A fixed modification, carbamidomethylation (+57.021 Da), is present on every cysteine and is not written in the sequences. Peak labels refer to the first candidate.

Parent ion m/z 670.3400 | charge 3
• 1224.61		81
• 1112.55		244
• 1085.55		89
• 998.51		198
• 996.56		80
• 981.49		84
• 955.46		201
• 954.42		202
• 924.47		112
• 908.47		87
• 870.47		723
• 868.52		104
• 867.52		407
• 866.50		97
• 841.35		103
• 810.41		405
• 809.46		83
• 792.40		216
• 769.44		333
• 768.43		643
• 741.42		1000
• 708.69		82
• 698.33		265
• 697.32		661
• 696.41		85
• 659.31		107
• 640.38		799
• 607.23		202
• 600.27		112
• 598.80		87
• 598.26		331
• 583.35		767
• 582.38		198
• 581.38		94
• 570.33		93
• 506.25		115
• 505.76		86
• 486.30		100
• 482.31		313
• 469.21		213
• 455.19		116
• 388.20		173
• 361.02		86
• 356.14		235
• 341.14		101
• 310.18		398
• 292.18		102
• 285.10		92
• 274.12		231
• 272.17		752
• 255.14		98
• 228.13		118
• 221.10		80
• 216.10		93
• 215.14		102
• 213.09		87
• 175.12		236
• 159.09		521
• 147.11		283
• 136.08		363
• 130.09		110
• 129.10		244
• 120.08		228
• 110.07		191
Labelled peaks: y1+ (175.12), y2+ (272.17), y4+ (486.30), y5+ (583.35), y5++ (292.18), y6+ (640.38), y7+ (741.42), y8+ (870.47), y9+ (998.51), y10+ (1085.55), b2+ (285.10), b3+ (356.14), b4+ (469.21), b5+ (598.26), b7+ (810.41), b8+ (924.47), b9++ (506.25), y2-NH3+ (255.14), y9-NH3+ (981.49), b2-CH4SO+ (221.10), b7-H2O+ (792.40), internal-TL (215.14), internal-SQ (216.10), internal-LN (228.13), H immonium (110.07)
First choice: M[Oxidation]HALEVLNSQETGPTLPR (secure)
Modified residues: oxidation on M1
Formula: C85H141N25O29S
Share of listed intensity explained: 48%
Backbone bonds with an ion: 14 of 17
Protein match: Protein enabled homolog (ENAH, Q8N8S7)
Species: Homo sapiens
Observed mass: 2007.998 Da

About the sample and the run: Sample organism: Homo sapiens. Tandem mass spectra were obtained by HCD.